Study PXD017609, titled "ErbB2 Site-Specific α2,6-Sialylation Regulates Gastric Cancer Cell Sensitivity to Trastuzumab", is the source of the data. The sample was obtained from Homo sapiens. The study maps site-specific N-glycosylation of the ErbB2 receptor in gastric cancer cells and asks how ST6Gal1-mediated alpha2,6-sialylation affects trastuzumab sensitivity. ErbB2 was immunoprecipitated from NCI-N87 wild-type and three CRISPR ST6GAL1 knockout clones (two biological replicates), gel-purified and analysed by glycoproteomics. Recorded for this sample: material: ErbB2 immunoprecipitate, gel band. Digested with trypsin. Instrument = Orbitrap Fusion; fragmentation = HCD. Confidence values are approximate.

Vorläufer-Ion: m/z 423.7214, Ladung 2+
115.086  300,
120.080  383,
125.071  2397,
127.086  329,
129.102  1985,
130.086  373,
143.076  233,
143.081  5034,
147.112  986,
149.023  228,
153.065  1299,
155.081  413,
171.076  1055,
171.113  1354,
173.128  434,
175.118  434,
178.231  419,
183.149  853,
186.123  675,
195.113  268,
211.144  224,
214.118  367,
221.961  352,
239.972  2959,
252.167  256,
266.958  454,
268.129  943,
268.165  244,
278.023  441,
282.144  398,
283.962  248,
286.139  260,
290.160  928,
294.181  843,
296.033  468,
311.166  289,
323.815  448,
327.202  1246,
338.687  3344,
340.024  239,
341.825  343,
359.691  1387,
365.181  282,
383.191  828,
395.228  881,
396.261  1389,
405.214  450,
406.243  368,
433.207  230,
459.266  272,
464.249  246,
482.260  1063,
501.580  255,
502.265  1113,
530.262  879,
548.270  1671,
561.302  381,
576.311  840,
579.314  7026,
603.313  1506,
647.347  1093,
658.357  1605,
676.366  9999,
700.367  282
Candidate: [Acetyl]-GAPPSTFK, very likely
Monoisotopic mass: 845.4283 Da
Backbone bonds with an ion: 6 of 7
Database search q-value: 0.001
Protein match: Receptor tyrosine-protein kinase erbB-2 (ERBB2, P04626)
Residues: 1231-1238
Observed mass: 845.428 Da
Ion assignments: 147.11 y1, 294.18 y2, 395.23 y3, 482.26 y4, 579.31 y5, 290.16 y5²⁺, 676.37 y6, 338.69 y6²⁺, 171.08 b2, 268.13 b3, 365.18 b4, 129.10 y1-H2O, 130.09 y1-NH3, 464.25 y4-H2O, 561.30 y5-H2O, 658.36 y6-H2O, 153.07 b2-H2O, 143.08 a2, 195.11 internal-PP, 282.14 internal-PPS, 286.14 internal-PST, 383.19 internal-PPST, 433.21 internal-PSTF, 530.26 internal-PPSTF, 120.08 immonium F